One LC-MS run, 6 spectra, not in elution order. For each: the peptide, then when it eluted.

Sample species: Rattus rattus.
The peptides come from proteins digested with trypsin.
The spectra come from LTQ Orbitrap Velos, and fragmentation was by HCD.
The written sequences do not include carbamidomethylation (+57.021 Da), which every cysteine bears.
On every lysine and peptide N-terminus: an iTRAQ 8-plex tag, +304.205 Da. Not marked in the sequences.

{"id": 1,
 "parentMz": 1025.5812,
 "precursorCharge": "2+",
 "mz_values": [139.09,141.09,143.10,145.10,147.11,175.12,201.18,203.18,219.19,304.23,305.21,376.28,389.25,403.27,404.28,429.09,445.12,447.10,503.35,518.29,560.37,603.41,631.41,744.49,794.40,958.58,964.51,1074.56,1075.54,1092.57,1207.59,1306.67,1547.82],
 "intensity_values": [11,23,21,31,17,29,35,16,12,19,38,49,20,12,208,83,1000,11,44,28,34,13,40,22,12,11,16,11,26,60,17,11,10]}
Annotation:
  175.12 y1
  305.21 intact tag
  376.28 a1
  389.25 y3
  404.28 b1
  503.35 b2
  518.29 y4
  560.37 b3
  603.41 a4
  631.41 b4
  744.49 b5
  794.40 y6
  958.58 b7
  964.51 y8
  1074.56 y9-H2O
  1075.54 y9-NH3
  1092.57 y9
  1207.59 y10
  1306.67 y11
  1547.82 y14
Proposed peptide: VVGALVDQGIFEELTR, very strong
Retention time: 66.6 min

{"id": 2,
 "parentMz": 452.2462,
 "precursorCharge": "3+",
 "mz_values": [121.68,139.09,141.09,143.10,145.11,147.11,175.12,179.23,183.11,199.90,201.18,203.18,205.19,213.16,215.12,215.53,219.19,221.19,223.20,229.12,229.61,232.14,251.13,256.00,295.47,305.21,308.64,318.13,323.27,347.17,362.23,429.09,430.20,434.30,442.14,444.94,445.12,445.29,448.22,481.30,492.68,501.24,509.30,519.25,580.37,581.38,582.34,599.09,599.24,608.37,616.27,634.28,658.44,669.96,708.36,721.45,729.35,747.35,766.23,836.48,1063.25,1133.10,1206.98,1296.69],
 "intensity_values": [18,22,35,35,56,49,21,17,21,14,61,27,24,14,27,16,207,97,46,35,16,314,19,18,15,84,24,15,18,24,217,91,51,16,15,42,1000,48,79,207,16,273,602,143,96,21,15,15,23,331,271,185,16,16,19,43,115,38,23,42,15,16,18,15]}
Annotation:
  175.12 y1
  213.16 internal VL
  229.12 internal LD
  232.14 y2
  251.13 y5-H2O++
  305.21 intact tag
  308.64 y6-H2O++
  347.17 y3
  362.23 b1
  430.20 y4-H2O
  448.22 y4
  481.30 a2
  501.24 y5-H2O
  509.30 b2
  519.25 y5
  580.37 a3
  581.38 a3 isotope
  608.37 b3
  616.27 y6-H2O
  634.28 y6
  721.45 b4
  729.35 y7-H2O
  747.35 y7
  836.48 b5
Proposed peptide: GFVLDATDGR, very strong
Retention time: 44.0 min

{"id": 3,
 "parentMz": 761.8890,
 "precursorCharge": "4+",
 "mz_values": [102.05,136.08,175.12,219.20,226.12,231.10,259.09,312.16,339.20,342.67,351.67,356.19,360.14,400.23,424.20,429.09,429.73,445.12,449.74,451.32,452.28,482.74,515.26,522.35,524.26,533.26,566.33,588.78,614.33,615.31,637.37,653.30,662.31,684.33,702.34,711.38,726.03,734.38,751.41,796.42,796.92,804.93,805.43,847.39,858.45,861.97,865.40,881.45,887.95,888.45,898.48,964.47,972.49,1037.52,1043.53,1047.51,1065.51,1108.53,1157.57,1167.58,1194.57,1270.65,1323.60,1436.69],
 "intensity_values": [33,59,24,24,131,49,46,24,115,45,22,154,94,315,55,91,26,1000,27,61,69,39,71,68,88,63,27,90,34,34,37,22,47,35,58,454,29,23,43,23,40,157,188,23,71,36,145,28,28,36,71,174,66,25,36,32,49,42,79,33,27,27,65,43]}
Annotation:
  102.05 imm. E
  136.08 imm. Y
  175.12 y1
  226.12 internal PQ
  231.10 internal TE
  259.09 internal EE
  312.16 internal PVD
  339.20 internal LPQ
  356.19 y6++
  360.14 internal TEE
  400.23 y3
  429.73 y7++
  515.26 y4
  566.33 internal PQLIN
  614.33 y5
  615.31 b2
  637.37 internal PQLINA
  684.33 b3-H2O
  702.34 b3
  711.38 y6
  796.42 y14-NH3++
  796.92 y14-NH3++ isotope
  804.93 y14++
  805.43 y14++ isotope
  847.39 b4-H2O
  858.45 y7
  865.40 b4
  964.47 b5
  972.49 y8
  1037.52 a6
  1043.53 y9
  1047.51 b6-H2O
  1065.51 b6
  1157.57 y10
  1194.57 b7
  1270.65 y11
  1323.60 b8
  1436.69 b9
Proposed peptide: M[Oxidation]YSYVTEELPQLINANFPVDPQR, very strong
Retention time: 63.1 min

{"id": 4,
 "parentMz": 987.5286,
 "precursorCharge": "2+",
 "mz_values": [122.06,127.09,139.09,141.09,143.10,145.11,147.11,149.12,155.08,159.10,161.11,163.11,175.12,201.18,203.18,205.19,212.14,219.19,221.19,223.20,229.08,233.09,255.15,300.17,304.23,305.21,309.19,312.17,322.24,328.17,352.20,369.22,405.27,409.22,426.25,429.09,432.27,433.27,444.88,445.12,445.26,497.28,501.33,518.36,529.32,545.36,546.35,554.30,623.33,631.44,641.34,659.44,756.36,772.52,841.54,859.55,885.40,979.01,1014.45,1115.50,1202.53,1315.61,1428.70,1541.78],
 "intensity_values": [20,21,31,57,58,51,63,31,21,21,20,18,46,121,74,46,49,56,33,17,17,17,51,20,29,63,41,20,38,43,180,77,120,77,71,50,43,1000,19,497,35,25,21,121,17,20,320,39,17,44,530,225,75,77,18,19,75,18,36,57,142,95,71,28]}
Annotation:
  127.09 internal GP-CO
  155.08 internal GP
  175.12 y1
  255.15 y2-NH3
  305.21 intact tag
  352.20 y3-NH3
  369.22 y3
  405.27 a1
  409.22 y4-NH3
  426.25 y4
  433.27 b1
  497.28 y5
  518.36 a2
  529.32 b2-NH3
  546.35 b2
  554.30 y6
  623.33 y7-H2O
  631.44 a3
  641.34 y7
  659.44 b3
  756.36 y8
  772.52 b4
  841.54 b5-H2O
  859.55 b5
  885.40 y9
  979.01 precursor-NH3++
  1014.45 y10
  1115.50 y11
  1202.53 y12
  1315.61 y13
  1428.70 y14
  1541.78 y15
Proposed peptide: QILLSTEEDSGAGPPR, very strong
Retention time: 45.1 min

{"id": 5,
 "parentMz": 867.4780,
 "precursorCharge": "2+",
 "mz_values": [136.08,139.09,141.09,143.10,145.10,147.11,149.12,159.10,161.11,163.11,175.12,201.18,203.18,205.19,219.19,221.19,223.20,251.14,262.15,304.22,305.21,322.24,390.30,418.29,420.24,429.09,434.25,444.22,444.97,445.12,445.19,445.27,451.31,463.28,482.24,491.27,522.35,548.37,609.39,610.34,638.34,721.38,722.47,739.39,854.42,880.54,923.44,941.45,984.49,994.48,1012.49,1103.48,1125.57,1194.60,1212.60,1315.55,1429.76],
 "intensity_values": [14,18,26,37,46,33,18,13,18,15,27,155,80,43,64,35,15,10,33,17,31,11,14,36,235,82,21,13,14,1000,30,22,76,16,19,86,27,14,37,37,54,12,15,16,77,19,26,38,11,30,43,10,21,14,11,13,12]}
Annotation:
  305.21 intact tag
  420.24 b1
  451.31 y1
  463.28 a2
  491.27 b2
  522.35 y2
  609.39 y3
  610.34 a3
  638.34 b3
  721.38 b4-H2O
  722.47 y4
  739.39 b4
  854.42 b5
  880.54 y6
  923.44 b6-H2O
  941.45 b6
  984.49 a7
  994.48 b7-H2O
  1012.49 b7
  1125.57 b8
  1194.60 b9-H2O
  1212.60 b9
Proposed peptide: DAFTDSALSAK, very strong
Retention time: 42.9 min

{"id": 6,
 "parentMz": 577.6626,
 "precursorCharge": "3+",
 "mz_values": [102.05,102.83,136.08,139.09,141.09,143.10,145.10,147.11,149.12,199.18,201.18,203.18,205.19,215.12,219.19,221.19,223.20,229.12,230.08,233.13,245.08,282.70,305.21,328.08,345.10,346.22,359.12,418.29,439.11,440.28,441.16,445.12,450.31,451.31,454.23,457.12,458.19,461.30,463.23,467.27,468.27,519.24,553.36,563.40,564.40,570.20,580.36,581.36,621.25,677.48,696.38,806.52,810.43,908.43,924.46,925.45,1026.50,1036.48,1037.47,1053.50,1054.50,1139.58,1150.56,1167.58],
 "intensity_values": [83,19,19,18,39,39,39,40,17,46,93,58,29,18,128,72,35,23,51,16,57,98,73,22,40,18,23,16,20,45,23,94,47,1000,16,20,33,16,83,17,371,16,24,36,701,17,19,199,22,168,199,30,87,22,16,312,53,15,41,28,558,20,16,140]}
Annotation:
  102.05 imm. E
  136.08 imm. Y
  229.12 internal LD
  230.08 internal DN
  245.08 internal DE
  282.70 y2++
  305.21 intact tag
  345.10 internal DND
  359.12 internal NDE
  440.28 a1
  451.31 y1
  458.19 internal LDND
  468.27 b1
  553.36 a2
  564.40 y2
  581.36 b2
  677.48 y3
  696.38 b3
  806.52 y4
  810.43 b4
  908.43 b5-NH3
  925.45 b5
  1026.50 a6
  1036.48 b6-H2O
  1037.47 b6-NH3
  1054.50 b6
  1139.58 a7
  1150.56 b7-NH3
  1167.58 b7
Proposed peptide: YLDNDELLK, very strong
Retention time: 48.0 min